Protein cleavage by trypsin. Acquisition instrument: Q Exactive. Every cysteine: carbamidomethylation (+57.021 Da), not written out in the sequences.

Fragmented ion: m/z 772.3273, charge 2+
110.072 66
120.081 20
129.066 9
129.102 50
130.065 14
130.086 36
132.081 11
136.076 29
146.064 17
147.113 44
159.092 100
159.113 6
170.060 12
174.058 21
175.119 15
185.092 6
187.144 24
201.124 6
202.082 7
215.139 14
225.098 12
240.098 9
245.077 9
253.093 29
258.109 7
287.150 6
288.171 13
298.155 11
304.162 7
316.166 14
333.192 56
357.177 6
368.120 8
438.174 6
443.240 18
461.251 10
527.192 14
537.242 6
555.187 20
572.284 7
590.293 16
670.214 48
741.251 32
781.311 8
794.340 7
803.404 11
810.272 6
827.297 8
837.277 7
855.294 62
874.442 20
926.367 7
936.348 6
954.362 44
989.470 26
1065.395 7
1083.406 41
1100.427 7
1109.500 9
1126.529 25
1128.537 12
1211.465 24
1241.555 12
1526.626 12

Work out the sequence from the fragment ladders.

The precursor at m/z 772.3273, charge 2+, has a neutral mass of 1542.640 Da.

Starting from water plus a proton (19.018), the y series reads from the C-terminus:
y1 147.113: +128.095 = K
y2 333.192: +186.079 = W
y3 461.251: +128.059 = Q
y4 590.293: +129.042 = E
y6 803.404: +213.111 = tentatively G + R, or N + V, order unknown
y7 874.442: +71.038 = A
y8 989.470: +115.028 = D
y9 1126.529: +137.059 = H
y10 1241.555: +115.026 = D
Step from the final y ion to the whole peptide (MH+): 302.09 = an unread stretch

From the N-terminus, the b series, with one proton (1.007) as its origin:
b1 174.058: +173.051 = M with the terminal +42.01
b(n) 555.187: +381.129 = an unread stretch
b(n) 670.214: +115.027 = D
b(n) 741.251: +71.037 = A
b(n) 855.294: +114.043 = N
b(n) 954.362: +99.068 = V
b(n) 1083.406: +129.044 = E
b(n) 1211.465: +128.059 = Q
Remaining mass between the last b ion and MH+ - H2O: 314.17 = tentatively K + W, order unknown

From b 174.058, y 1241.555 and the neutral mass: 129.04 = E

Matched peptide: (+42.01)-MEDHDANVEQWK. Calculated mass: 1542.641 Da.

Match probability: 99%
Annotated peaks:
159.09,imm. W
110.07,imm. H
855.29,b7
333.19,y2
129.10,y1-H2O
670.21,b5
147.11,y1
954.36,b8
1083.41,b9
130.09,y1-NH3
741.25,b6
253.09,int DH
989.47,y8
1126.53,y9
1211.47,b10
174.06,b1
874.44,y7
555.19,b4
443.24,y3-H2O
146.06,a1
590.29,y4
527.19,a4
316.17,y2-NH3
1241.56,y10
225.10,int DH-CO
803.40,y6
461.25,y3
240.10,int EQ-H2O
1109.50,y9-NH3
245.08,int ED
827.30,a7
368.12,int DHD
926.37,a8
1065.40,b9-H2O
258.11,int EQ
837.28,b7-H2O
572.28,y4-H2O
936.35,b8-H2O
438.17,int HDAN
357.18,int VEQ